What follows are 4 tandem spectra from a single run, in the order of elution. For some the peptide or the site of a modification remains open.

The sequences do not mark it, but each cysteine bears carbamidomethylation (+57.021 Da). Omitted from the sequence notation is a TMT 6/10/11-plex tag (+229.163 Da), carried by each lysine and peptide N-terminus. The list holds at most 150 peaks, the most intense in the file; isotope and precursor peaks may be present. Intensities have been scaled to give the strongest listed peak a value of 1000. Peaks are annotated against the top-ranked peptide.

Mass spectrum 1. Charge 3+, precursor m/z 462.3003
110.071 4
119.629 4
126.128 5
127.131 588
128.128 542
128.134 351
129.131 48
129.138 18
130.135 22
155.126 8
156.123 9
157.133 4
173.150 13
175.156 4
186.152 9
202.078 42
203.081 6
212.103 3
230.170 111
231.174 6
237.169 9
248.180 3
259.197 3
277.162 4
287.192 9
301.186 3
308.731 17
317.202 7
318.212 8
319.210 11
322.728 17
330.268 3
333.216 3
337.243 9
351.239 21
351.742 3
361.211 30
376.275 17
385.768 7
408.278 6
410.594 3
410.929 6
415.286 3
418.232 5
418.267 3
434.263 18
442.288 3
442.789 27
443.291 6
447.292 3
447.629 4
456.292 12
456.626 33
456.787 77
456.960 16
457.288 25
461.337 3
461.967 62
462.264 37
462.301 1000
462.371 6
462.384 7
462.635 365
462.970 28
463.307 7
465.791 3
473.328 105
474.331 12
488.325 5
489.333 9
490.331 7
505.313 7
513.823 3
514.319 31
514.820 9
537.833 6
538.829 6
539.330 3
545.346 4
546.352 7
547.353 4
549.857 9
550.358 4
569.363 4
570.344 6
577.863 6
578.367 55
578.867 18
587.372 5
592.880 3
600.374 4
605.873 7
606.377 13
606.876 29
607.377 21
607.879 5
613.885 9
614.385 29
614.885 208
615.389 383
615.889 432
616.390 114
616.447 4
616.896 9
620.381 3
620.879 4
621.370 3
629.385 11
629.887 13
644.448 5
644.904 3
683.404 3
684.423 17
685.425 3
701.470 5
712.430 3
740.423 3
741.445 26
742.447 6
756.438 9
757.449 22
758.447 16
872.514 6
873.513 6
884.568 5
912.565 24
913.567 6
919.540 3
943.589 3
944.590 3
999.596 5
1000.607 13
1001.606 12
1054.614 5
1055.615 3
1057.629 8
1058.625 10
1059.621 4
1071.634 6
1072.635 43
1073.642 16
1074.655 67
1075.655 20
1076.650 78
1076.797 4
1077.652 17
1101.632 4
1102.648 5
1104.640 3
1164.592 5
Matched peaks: no ion series assigned
Possible identities: no confident match
Measured neutral mass: 1383.879 Da

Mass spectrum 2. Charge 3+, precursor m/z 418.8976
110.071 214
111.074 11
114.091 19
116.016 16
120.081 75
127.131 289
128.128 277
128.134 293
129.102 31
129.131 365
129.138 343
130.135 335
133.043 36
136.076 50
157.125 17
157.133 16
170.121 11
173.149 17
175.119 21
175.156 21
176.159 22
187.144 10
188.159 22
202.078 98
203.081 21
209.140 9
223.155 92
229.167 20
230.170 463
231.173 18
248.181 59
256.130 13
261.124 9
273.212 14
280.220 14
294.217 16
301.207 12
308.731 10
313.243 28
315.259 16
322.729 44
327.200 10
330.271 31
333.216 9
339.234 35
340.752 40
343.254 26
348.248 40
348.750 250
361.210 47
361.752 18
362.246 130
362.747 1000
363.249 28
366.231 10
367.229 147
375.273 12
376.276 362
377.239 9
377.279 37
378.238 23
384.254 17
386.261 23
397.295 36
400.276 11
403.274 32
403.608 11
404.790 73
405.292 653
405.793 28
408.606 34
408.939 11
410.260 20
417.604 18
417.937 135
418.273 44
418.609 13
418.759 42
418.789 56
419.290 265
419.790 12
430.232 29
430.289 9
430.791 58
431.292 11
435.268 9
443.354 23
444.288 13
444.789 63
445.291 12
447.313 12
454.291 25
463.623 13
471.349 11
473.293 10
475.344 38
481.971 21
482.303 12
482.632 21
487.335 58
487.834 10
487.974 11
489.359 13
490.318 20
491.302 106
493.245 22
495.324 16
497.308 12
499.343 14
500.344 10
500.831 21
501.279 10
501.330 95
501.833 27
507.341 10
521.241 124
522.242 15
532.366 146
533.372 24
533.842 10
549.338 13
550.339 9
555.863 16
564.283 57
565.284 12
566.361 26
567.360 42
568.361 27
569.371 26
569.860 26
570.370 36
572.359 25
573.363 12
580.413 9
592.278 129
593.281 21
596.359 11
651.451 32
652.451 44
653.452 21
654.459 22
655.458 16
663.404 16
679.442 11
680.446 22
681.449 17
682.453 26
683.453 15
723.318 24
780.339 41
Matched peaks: y1 +K = 376.276, y2 +V = 475.344, y3 +G = 532.366, y4 +M = 663.404, b1 +M = 361.210, b2 +C = 521.241, b3 +A = 592.278, b4 +M = 723.318, b5 +G = 780.339, a1 = 333.216, a2 = 493.245, a3 = 564.283, C(cam) immonium = 133.043, whole tag = 230.170, reporter ion = 127.131, reporter ion = 128.128, reporter ion = 128.134, reporter ion = 129.131, reporter ion = 129.138, reporter ion = 130.135, whole tag M+1 = 231.173, y1 M+1 = 377.279, b2 M+1 = 522.242, y3 M+1 = 533.372, a3 M+1 = 565.284, b3 M+1 = 593.281
Possible identities:
* MCAMGVK (0.90)
PTMs: only the fixed ones
Bonds covered: 6 of 6
Measured neutral mass: 1253.671 Da

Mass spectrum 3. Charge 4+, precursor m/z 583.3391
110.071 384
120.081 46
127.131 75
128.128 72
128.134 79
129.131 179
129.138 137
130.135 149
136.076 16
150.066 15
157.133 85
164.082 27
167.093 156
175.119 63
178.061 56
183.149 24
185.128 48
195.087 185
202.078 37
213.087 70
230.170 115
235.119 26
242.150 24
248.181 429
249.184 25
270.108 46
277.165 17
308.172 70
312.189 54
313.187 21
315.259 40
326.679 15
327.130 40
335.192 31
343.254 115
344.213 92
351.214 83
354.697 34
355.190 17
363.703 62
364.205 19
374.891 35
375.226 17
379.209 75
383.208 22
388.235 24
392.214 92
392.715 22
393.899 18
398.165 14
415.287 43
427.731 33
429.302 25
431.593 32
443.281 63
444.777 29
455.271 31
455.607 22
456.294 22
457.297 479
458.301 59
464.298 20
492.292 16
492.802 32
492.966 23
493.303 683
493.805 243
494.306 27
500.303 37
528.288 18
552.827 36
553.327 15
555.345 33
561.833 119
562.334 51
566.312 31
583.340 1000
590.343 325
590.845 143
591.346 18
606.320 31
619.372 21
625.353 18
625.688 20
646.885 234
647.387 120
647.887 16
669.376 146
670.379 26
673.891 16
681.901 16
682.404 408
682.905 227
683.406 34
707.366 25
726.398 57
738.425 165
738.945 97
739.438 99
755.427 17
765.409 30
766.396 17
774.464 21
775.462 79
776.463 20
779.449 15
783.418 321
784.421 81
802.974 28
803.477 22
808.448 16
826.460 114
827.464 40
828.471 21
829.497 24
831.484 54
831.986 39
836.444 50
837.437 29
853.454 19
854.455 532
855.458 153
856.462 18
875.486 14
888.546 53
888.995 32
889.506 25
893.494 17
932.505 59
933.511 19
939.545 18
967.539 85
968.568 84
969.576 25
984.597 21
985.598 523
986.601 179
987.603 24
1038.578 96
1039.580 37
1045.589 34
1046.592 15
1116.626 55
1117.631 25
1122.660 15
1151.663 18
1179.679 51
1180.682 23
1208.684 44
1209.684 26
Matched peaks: no ion series assigned
Possible identities: unidentified
Measured neutral mass: 2329.327 Da

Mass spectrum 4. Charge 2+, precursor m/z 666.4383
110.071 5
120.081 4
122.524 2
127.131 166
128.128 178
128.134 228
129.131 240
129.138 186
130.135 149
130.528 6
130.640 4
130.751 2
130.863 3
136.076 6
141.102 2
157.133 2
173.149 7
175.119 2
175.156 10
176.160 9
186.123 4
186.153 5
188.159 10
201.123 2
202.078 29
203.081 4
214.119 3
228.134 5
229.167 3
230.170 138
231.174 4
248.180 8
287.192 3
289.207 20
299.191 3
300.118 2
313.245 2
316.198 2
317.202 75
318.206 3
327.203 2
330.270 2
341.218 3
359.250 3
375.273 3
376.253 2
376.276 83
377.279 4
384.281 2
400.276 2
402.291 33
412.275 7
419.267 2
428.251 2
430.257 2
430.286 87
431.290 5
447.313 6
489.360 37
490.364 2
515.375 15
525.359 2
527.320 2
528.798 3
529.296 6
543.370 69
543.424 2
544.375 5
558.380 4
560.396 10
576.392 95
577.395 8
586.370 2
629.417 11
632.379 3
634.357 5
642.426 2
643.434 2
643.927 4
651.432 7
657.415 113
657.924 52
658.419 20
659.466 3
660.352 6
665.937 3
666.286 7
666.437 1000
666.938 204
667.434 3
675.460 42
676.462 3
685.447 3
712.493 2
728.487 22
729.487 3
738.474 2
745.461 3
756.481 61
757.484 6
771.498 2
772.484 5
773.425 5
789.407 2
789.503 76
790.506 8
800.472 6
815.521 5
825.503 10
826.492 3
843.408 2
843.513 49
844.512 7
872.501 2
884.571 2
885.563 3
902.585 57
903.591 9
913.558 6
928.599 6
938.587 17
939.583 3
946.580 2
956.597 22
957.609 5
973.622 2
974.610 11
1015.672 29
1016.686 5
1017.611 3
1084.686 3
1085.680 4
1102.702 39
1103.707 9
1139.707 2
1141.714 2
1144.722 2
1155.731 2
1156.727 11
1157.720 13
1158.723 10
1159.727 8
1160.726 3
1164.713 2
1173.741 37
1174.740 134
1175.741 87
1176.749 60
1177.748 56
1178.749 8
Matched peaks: y1 +K = 376.276, y2 +L = 489.360, y3 +S = 576.392, y4 +V = 675.460, y5 +N = 789.503, y6 +L = 902.585, y7 +L = 1015.672, b1 +S = 317.202, b2 +L = 430.286, b3 +L = 543.370, b4 +N = 657.415, b5 +V = 756.481, b6 +S = 843.513, b7 +L = 956.597, y1-NH3 = 359.250, y3-H2O = 558.380, y5-H2O = 771.498, y5-NH3 = 772.484, y6-H2O = 884.571, y6-NH3 = 885.563, b2-H2O = 412.275, b3-H2O = 525.359, b5-H2O = 738.474, b6-H2O = 825.503, b6-NH3 = 826.492, b7-H2O = 938.587, a1 = 289.207, a2 = 402.291, a3 = 515.375, a4 = 629.417, a5 = 728.487, a6 = 815.521, a7 = 928.599, precursor++ = 666.437, internal NV-CO = 186.123, internal SL = 201.123, internal NV = 214.119, internal LN = 228.134, internal LNV = 327.203, internal LLN = 341.218, whole tag = 230.170, reporter ion = 127.131, reporter ion = 128.128, reporter ion = 128.134, reporter ion = 129.131, reporter ion = 129.138, reporter ion = 130.135, whole tag M+1 = 231.174, b1 M+1 = 318.206, y1 M+1 = 377.279, b2 M+1 = 431.290, y2 M+1 = 490.364, b3 M+1 = 544.375, y3 M+1 = 577.395, b4 M+1 = 658.419, precursor++ M+1 = 666.938, precursor++ M+2 = 667.434, y4 M+1 = 676.462, a5 M+1 = 729.487, b5 M+1 = 757.484, y5 M+1 = 790.506, b6 M+1 = 844.512, y6 M+1 = 903.591, b7-H2O M+1 = 939.583
Possible identities:
* SLLNVSLK (0.99)
PTMs: only the fixed ones
Bonds covered: 7 of 7
Measured neutral mass: 1330.862 Da

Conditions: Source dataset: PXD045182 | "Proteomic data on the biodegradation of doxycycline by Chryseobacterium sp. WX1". Sample from Chryseobacterium sp. P567. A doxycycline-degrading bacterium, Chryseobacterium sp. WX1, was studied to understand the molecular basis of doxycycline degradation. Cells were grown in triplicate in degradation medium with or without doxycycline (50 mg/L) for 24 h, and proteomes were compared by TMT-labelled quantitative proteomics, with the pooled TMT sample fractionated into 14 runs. Experimental condition: strain: WX1; material: cells; time: 24 h; medium: doxycycline degradation medium. Digestion enzyme: trypsin. Instrument used: Orbitrap Exploris 480. Fragmentation used: HCD.